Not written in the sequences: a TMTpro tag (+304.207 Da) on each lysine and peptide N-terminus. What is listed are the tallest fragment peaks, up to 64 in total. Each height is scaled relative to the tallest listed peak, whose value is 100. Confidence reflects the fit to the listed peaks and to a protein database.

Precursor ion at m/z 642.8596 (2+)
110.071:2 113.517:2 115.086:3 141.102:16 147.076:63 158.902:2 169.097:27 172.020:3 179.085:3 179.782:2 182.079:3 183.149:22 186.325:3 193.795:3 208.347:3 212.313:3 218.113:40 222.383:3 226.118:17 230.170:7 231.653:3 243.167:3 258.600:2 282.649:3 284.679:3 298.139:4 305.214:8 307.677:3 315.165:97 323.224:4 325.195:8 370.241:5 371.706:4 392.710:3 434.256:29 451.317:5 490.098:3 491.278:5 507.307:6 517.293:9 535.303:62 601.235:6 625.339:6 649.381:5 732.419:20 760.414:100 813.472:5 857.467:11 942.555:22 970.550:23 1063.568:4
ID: ETPQPIPAQ
Match confidence: confident, 99%
Formula: C51[13C]7H94N12[15N]2O18
Calculated monoisotopic mass: 1283.7046 Da
Intensity explained: 80%
Source protein: Ankyrin repeat domain-containing protein 2 (Ankrd2, Q9WV06)
Location: 320-328
Fragment annotation: internal PA-CO = 141.102; y1 = 147.076; internal PA = 169.097; y2 = 218.113; internal PQ = 226.118; y3-NH3 = 298.139; cleaved tag = 305.214; y3 = 315.165; b1 = 434.256; a2 = 507.307; b2-H2O = 517.293; b2 = 535.303; a4 = 732.419; b4 = 760.414; b5 = 857.467; a6 = 942.555; b6 = 970.550

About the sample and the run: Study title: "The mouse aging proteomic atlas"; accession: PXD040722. The sample material stems from Mus musculus. The sample: strain: C57BL/6J; genotype: wild type; mixed in run: ages 6, 15, 24 and 30 months. The proteins had been digested by trypsin. The peptides were measured on Orbitrap Fusion Lumos.